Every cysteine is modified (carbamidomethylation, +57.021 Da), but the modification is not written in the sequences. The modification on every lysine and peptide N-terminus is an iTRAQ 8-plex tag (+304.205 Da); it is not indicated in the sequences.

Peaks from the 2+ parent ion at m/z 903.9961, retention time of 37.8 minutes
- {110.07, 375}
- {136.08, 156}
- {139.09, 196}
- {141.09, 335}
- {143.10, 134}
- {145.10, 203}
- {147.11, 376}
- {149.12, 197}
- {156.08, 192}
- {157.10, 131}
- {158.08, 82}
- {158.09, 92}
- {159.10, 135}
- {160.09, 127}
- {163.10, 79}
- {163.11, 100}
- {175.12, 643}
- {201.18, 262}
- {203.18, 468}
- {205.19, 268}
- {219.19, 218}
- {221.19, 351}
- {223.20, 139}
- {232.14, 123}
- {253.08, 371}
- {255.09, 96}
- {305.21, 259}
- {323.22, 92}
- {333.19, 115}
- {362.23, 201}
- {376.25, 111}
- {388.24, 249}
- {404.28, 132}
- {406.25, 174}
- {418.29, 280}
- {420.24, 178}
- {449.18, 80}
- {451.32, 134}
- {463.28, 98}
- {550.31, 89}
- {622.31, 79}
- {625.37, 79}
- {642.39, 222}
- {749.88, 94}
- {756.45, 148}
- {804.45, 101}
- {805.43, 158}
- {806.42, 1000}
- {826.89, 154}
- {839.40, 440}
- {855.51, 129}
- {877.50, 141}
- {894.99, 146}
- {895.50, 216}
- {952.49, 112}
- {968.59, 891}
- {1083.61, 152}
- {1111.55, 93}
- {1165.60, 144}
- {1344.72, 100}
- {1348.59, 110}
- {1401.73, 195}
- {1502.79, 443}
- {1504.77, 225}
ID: TGSSSN[+0.9840]LVNPVLSAR [uncertain, 50%]; else TGSSSN[+0.9840]IVNPVLSAR [uncertain, 50%]
Peak annotations under the best match: 158.09 is y(1)-NH3, 175.12 is y(1), 333.19 is y(3), 406.25 is b(1), 463.28 is b(2), 550.31 is b(3), 625.37 is y(6)-NH3, 642.39 is y(6), 756.45 is y(7), 839.40 is b(6), 855.51 is y(8), 894.99 is prec-H2O²⁺, 895.50 is prec-NH3²⁺, 952.49 is b(7), 968.59 is y(9), 1083.61 is y(10), 1165.60 is b(9), 1344.72 is y(13), 1401.73 is y(14)

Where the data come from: The sample material stems from Penaeus vannamei. The sample: material: hepatopancreas; treatment: white spot syndrome virus infection; time: 12 h post infection. The digestion used trypsin. The data come from Q Exactive HF.